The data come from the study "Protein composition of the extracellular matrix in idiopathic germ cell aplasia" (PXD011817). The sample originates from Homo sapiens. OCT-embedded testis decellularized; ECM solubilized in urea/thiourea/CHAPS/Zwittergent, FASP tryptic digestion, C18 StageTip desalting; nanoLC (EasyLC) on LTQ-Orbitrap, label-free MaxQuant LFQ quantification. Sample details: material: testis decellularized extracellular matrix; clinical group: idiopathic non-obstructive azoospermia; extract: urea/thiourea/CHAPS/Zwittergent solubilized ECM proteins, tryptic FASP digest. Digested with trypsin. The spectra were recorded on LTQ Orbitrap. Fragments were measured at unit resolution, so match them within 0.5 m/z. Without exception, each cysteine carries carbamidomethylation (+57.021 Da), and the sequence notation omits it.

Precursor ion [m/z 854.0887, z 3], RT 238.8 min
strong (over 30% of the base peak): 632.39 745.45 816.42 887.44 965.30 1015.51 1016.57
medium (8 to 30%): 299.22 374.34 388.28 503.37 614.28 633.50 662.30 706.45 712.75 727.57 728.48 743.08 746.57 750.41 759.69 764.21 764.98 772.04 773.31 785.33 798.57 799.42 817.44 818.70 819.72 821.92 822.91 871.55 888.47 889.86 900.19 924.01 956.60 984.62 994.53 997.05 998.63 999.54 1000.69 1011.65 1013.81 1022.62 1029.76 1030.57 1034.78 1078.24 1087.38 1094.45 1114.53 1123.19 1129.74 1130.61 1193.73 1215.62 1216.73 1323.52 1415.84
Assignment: [Carbamyl]-SWAEDEKQKAETVQAALEEAQR
Probability correct: 0.90
Formula: C107H170N32O41 | Explained intensity: 69% | Cleavages seen: 14 of 21 | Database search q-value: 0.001 | Protein: Laminin subunit beta-2 (LAMB2, P55268) | Protein positions: 1595-1616 | Observed mass: 2559.244 Da | Order taken from the database: S1-A3, D5-K9, E11-T12
Peak annotations: 816.42 = y7 | 1015.51 = y9 | 887.44 = y8 | 745.45 = y6 | 632.39 = y5 | 1016.57 = y9 13C | 965.30 = y17++ or b17++ | 503.37 = y4 | 817.44 = y7 13C | 888.47 = y8 13C | 998.63 = y9-NH3 | 1114.53 = y10 | 1029.76 = b18++ | 773.31 = b13++ | 1216.73 = b10 | 1215.62 = y11 or y21++ | 746.57 = y6 13C | 1094.45 = b19++ | 633.50 = y5 13C | 798.57 = y7-H2O | 374.34 = y3 | 1022.62 = y18++ | 388.28 = b3 | 1193.73 = b21++ | 999.54 = y9-NH3 13C | 614.28 = b5-H2O or y5-H2O | 1087.38 = y19++ | 1129.74 = b20++ | 299.22 = b2-H2O | 1415.84 = y13